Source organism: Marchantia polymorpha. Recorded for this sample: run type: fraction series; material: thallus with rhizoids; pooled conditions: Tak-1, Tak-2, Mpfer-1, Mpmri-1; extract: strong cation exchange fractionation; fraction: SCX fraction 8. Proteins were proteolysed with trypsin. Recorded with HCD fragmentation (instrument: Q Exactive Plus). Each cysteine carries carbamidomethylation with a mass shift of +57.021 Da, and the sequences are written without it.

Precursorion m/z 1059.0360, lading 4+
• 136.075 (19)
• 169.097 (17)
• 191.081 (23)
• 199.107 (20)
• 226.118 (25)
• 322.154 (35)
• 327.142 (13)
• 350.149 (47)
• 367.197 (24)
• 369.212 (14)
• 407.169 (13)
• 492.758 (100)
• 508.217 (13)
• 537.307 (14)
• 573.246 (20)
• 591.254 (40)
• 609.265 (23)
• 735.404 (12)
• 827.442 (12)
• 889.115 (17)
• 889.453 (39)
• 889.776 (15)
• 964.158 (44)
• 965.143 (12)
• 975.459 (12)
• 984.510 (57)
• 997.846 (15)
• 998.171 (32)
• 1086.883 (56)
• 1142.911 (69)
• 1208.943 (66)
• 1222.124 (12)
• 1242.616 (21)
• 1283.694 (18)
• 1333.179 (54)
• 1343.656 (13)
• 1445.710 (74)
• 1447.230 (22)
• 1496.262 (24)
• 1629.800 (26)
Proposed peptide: YWGTTPTPAPAVTPQPNAEVKEEDRVDSIVPPSETAGIGR - good, 90%
Modifications: none
Monoisotopic mass: 4232.1026 Da
Precursor error: +2.9 ppm
Intensity explained: 83%
Bonds covered: 12 of 39
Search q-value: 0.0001
Explained peaks: 136.075 [imm Y]; 169.097 [internal PA]; 199.107 [internal TP]; 226.118 [internal PQ]; 322.154 [a2+]; 350.149 [b2+]; 367.197 [internal PTPA]; 369.212 [internal PAVT]; 407.169 [b3+]; 492.758 [y10++]; 508.217 [b4+]; 591.254 [b5-H2O+]; 609.265 [b5+]; 827.442 [y16++]; 889.115 [y25+++]; 889.453 [y25+++ 13C]; 964.158 [y27+++]; 975.459 [b9+]; 984.510 [y10+]; 997.846 [y28+++]; 1086.883 [y31+++]; 1142.911 [y33+++]; 1208.943 [y35+++]; 1242.616 [b12+]; 1283.694 [y13+]; 1333.179 [y25++]; 1343.656 [b13+]; 1445.710 [y27++]; 1496.262 [y28++]